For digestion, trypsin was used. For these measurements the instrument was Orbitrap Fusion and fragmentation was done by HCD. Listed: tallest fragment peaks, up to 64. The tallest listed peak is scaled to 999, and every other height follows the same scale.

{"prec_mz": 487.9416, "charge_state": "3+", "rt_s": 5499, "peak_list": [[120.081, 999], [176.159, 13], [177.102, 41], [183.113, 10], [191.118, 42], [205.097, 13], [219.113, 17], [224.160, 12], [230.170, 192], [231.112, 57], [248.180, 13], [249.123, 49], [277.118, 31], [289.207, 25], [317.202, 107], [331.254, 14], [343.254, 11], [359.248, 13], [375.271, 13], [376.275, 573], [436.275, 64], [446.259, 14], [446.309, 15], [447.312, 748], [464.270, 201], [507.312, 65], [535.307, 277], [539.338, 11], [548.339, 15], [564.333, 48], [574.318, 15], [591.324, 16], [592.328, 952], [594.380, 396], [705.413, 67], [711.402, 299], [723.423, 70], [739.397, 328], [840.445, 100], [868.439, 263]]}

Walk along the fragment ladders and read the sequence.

In neutral form, the 3+ precursor at m/z 487.9416 has a mass of 1460.803 Da.

Beginning at water plus a proton (19.018), read the y ions from the C-terminus:
y1 376.275: +357.257 = K(+229.16)
y2 447.312: +71.037 = A
y3 594.380: +147.068 = F
y4 723.423: +129.043 = E
Interval from the last y ion to the full peptide (MH+): 738.39 = residues not identified by this step

Series: b; read from: N-terminus; start: a proton (1.007):
b1 317.202: +316.195 = S with the terminal +229.16
b2 464.270: +147.068 = F
b3 535.307: +71.037 = A
b4 592.328: +57.021 = G
b5 739.397: +147.069 = F
b6 868.439: +129.042 = E
Remainder from the last b ion to MH+ minus water: 575.36 = residues not identified by this step

The peptide assignment is [TMT6plex]-SFAGFEFAK[TMT6plex], for which the calculated mass is 1460.807 Da.

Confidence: confident, 99%
Interpreted peaks:
120.08	immonium F
177.10	int. GF-28
191.12	int. FA-28
205.10	int. GF
219.11	int. FA
224.16	y2^2
230.17	whole tag
249.12	int. FE-28
277.12	int. FE
289.21	a1
317.20	b1
359.25	y1-17
376.28	y1
436.28	a2
446.26	b2-18
447.31	y2
464.27	b2
507.31	a3
535.31	b3
564.33	a4
574.32	b4-18
592.33	b4
594.38	y3
705.41	y4-18
711.40	a5
723.42	y4
739.40	b5
840.45	a6
868.44	b6